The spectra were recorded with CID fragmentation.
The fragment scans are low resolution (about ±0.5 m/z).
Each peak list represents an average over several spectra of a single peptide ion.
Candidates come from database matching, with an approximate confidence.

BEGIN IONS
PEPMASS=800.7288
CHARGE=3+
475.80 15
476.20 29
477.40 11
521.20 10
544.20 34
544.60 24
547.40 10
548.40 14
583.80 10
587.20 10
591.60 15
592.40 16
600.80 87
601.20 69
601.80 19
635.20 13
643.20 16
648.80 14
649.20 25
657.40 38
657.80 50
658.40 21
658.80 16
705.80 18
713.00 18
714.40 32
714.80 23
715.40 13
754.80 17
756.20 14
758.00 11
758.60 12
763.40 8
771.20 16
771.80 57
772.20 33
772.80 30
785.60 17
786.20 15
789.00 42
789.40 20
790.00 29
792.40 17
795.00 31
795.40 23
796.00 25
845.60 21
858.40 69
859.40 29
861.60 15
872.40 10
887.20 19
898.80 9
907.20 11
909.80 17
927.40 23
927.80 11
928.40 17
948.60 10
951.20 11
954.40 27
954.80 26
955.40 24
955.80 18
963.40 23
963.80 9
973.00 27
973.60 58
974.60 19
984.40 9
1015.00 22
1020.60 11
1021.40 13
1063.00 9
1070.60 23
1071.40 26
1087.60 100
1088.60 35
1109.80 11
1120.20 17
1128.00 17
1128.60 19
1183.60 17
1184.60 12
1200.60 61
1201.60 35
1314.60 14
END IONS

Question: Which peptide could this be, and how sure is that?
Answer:
- SYHSPWEEAIINDPTLADTLK 0.99

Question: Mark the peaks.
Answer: y4 (476.20) | y4 M+1 (477.40) | y10++ or b9++ (544.20) | y5 (547.40) | b10++ or y11++ (600.80) | y12++ or b11++ (657.40) | b12++ (714.40) | b13++ or y20+++ (771.80) | p-H2O+++ (795.00) | y8 (858.40) | y8 M+1 (859.40) | b16++ (927.40) | y17++ (963.80) | y9 (973.60) | y9 M+1 (974.60) | b18++ (1020.60) | y10 or b9 (1087.60) | y11 or b10 (1200.60)

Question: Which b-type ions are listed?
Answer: b12, b16 and b18.